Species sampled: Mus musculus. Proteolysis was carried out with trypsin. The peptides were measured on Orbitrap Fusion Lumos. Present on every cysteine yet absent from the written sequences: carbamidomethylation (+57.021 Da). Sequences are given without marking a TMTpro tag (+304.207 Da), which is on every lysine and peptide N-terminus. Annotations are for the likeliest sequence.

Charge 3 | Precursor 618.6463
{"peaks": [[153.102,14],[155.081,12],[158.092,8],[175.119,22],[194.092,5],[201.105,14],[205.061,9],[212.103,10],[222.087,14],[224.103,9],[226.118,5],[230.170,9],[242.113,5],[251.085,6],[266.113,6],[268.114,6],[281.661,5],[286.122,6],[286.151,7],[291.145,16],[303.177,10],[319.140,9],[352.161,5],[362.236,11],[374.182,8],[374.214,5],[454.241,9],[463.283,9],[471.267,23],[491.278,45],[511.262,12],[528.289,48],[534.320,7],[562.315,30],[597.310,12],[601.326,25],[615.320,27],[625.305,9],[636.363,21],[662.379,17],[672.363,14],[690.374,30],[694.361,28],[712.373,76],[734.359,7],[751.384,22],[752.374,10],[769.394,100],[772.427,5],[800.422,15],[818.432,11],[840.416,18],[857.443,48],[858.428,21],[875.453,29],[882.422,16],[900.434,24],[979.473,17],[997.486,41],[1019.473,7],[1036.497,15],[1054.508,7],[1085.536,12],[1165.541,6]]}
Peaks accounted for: no ion series assigned
Proposed peptides: unidentified
Precursor neutral mass: 1852.917 Da